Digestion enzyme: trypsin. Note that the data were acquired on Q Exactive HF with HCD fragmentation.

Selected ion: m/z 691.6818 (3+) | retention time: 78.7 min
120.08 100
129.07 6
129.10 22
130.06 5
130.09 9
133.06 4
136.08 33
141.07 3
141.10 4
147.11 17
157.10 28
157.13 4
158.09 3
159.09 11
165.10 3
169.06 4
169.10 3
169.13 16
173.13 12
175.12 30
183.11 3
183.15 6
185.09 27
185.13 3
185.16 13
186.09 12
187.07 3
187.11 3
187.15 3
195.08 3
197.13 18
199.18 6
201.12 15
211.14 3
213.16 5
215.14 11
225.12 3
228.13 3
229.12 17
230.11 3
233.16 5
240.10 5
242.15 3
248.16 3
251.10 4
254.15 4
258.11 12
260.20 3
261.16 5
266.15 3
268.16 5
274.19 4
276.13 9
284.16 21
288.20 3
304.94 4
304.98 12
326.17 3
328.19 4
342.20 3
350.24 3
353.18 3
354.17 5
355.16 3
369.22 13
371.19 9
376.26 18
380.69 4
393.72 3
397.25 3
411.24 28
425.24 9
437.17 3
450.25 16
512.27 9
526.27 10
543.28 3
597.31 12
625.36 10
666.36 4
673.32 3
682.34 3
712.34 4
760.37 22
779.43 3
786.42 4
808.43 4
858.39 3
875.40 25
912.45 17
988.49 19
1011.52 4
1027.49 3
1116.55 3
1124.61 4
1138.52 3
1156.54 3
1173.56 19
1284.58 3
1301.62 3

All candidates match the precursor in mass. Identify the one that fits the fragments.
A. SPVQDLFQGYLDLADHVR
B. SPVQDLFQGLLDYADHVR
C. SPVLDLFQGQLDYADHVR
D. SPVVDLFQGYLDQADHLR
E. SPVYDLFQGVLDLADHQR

Candidate C. Tally of matched b and y ions: 7 for A, 11 for B, 17 for C, 4 for D and 3 for E.

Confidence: firm
Peak labels: 120.08: imm. F, 136.08: imm. Y, 157.10: a2, 158.09: y1-NH3, 169.13: int. PV-CO, 175.12: y1, 185.09: b2, 185.16: int. VL-CO, 186.09: int. QG, 187.07: int. AD, 197.13: int. PV, 201.12: int. LD-CO, 213.16: int. VL, 229.12: int. LD, 233.16: int. LF-CO, 261.16: int. LF, 266.15: b3-H2O, 274.19: y2, 276.13: int. FQ, 284.16: b3, 328.19: int. VLD, 342.20: int. LDL, 380.69: y6++, 397.25: b4, 411.24: y3, 425.24: int. PVLD, 512.27: b5, 526.27: y4, 597.31: y5, 625.36: b6, 760.37: y6, 858.39: y7-NH3, 875.40: y7, 988.49: y8, 1116.55: y9, 1156.54: y10-NH3, 1173.56: y10, 1284.58: y11-NH3, 1301.62: y11